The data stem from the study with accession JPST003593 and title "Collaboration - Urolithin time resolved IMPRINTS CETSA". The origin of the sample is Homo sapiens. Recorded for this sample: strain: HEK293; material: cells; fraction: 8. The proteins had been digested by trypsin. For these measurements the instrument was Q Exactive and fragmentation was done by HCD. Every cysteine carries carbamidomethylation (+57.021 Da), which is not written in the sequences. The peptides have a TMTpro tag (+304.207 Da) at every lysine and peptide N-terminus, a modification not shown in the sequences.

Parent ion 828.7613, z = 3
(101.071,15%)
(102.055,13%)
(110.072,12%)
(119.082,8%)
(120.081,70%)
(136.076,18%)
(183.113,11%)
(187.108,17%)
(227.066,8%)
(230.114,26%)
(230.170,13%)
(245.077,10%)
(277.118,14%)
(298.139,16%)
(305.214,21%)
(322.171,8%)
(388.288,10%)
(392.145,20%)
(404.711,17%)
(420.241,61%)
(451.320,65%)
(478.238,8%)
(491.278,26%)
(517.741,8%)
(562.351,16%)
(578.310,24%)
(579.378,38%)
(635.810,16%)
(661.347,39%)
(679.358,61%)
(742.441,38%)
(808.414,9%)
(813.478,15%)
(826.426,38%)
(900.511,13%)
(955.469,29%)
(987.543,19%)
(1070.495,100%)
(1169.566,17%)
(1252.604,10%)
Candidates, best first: {"N(+0.98)ASTFEDVTQVSSAYQK": "near certain"}
Modifications: deamidation on N1; Molecular formula: C96[13C]14H172N22[15N]4O38; Intensity explained: 87%; Bonds covered: 14 of 16; Precursor neutral mass: 2483.262 Da
Annotation: 101.071 = Imm-Q, 102.055 = Imm-E, 120.081 = Imm-F, 136.076 = Imm-Y, 187.108 = int. VS, 227.066 = int. ED-H2O, 230.114 = int. TQ, 245.077 = int. ED, 277.118 = int. FE, 305.214 = whole tag, 392.145 = int. FED, 420.241 = b1, 451.320 = y1, 491.278 = b2, 562.351 = y2-NH3, 578.310 = b3, 579.378 = y2, 661.347 = b4-H2O, 679.358 = b4, 742.441 = y3, 808.414 = b5-H2O, 813.478 = y4, 826.426 = b5, 900.511 = y5, 955.469 = b6, 987.543 = y6, 1070.495 = b7, 1169.566 = b8, 1252.604 = b9-H2O